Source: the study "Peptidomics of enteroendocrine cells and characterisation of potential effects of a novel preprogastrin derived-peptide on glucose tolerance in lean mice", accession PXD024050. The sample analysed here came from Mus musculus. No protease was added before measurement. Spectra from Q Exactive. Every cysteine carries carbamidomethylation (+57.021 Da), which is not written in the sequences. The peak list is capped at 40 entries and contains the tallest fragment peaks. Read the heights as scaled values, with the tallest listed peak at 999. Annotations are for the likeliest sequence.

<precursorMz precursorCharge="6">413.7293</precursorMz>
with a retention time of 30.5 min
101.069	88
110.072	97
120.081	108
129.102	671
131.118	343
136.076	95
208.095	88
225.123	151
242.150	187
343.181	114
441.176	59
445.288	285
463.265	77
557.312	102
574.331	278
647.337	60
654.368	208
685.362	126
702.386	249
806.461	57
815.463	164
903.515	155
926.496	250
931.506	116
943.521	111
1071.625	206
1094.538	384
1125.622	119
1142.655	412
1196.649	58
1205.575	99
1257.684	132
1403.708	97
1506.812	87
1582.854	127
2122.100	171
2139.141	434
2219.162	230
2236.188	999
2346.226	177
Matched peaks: 445.288 y4, 574.331 y5 +E, 702.386 y6 +Q, 815.463 y7 +I, 943.521 y8 +Q, 1071.625 y9 +K, 1142.655 y10 +A, 1257.684 y11 +D, 1582.854 y14 +PPM, 2139.141 y19, 2236.188 y20 +P, 242.150 b2 +LQ, 557.312 y5-NH3, 685.362 y6-NH3, 343.181 y6-NH3 2+, 926.496 y8-NH3, 463.265 y8-H2O 2+, 1125.622 y10-NH3, 2122.100 y19-NH3, 2219.162 y20-NH3, 2346.226 y21-H2O, 225.123 b2-NH3, 441.176 PPMD internal, 654.368 PGSQRK internal
Suggested sequence: LQPGSQRKPPMDAKQIQEARKA
How sure: 99%
Next best: none
PTMs: none
Calculated mass: 2476.3333 Da
Mass error: -0.5 ppm
Measured neutral mass: 2476.332 Da